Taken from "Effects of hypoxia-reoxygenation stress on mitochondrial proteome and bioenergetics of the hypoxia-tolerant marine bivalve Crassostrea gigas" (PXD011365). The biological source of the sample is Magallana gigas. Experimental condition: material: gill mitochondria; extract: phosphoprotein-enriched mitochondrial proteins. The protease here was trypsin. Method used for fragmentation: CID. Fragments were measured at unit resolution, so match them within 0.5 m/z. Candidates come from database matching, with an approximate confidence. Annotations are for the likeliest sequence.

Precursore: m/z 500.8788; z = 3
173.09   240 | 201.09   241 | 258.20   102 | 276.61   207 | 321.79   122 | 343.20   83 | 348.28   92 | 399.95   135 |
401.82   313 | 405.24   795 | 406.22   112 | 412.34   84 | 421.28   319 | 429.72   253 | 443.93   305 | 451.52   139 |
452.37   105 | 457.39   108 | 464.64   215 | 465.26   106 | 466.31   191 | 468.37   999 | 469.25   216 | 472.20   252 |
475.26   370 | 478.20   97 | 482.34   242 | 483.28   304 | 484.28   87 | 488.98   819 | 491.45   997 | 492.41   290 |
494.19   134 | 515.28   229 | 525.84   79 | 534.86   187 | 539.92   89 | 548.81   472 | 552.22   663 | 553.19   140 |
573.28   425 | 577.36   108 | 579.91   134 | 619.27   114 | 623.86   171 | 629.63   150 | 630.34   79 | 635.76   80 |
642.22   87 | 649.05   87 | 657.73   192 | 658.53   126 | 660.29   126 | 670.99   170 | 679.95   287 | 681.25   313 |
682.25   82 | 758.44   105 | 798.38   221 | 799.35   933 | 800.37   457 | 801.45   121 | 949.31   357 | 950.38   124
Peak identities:
276.61	y5++
321.79	b7-H2O++
343.20	b4+
348.28	y3+
401.82	b8-H2O++
405.24	y4+
406.22	y4+ iso1
421.28	y7++
464.64	y8++
466.31	b9-H2O++
472.20	b5+
475.26	b9++
515.28	y9++
548.81	b10++
552.22	y5+
553.19	y5+ iso1
573.28	b6+
577.36	b11++
579.91	y10++
642.22	b7-H2O+
660.29	b7+
679.95	y12++
681.25	y6+
682.25	y6+ iso1
949.31	b9+
950.38	b9+ iso1
Best hit: AAAEETSC[+57.0215]EFGSNK (0.99)
Chemical formula: C60H93N17O26S
Calculated monoisotopic mass: 1499.6198 Da
Explained intensity: 41%
Cleavages seen: 9 of 13
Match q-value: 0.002
Residues the ladder does not order: A3-E4, S12-K14